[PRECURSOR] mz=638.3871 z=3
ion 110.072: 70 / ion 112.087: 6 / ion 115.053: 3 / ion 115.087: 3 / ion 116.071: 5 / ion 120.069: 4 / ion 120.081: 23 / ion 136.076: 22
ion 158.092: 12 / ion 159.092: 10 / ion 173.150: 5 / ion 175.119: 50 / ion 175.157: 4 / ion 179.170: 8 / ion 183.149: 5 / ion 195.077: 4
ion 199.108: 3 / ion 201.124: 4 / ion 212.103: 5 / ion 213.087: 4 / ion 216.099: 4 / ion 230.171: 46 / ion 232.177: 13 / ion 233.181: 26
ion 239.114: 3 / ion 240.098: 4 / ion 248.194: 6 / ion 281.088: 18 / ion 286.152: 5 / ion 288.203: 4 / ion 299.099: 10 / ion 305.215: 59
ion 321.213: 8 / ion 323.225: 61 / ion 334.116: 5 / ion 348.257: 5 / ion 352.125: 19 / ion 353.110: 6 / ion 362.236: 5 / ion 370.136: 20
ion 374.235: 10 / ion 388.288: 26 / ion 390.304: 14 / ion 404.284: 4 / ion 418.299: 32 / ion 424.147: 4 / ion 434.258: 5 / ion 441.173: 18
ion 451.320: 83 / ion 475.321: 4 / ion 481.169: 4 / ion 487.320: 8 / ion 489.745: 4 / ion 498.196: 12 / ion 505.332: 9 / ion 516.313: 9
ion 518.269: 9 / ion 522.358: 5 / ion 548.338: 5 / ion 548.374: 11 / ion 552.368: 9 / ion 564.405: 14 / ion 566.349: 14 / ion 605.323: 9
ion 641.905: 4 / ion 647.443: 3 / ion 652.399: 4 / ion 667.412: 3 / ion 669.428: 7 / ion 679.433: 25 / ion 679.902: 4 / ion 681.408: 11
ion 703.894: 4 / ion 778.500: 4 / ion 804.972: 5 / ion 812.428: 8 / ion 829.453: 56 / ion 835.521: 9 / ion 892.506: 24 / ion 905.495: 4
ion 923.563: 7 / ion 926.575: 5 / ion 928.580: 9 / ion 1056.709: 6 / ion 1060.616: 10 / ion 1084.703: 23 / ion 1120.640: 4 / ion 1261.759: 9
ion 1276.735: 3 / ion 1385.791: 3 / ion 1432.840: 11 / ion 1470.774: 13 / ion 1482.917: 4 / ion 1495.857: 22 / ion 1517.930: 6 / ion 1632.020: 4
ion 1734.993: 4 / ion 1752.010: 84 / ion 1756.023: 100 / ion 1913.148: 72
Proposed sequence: [TMTpro]-ISFK[TMTpro]PTLSQQR
How sure: 99%
Modified residues: a TMTpro tag on the N-terminus and a TMTpro tag on K4 | Formula: C74[13C]14H147N19[15N]4O23 | Mass error: +0.2 ppm | Share of listed intensity explained: 30% | Order not fixed by the main ion series: P5-T6
Fragment annotation:
immonium R-NH3	112.087
immonium F	120.081
y1-NH3	158.092
y1	175.119
y2-NH3	286.152
whole tag	305.215
a1	390.304
b1	418.299
b2-H2O	487.320
b2	505.332
y4	518.269
b6²⁺	641.905
b3	652.399
y7-NH3	812.428
y7	829.453
a4	1056.709
b4	1084.703
y8	1261.759
b8	1482.917
y10	1495.857
p	1913.148

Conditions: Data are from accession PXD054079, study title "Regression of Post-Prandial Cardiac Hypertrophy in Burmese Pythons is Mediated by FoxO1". The biological material was derived from Python bivittatus. Recorded for this sample: material: heart ventricle tissue; mixed: pooled feeding timepoints (TMT multiplex). The proteins had been digested by trypsin. The experiment used Q Exactive HF-X as its mass spectrometer. The software merged each recognised isotope cluster into one peak at charge 1.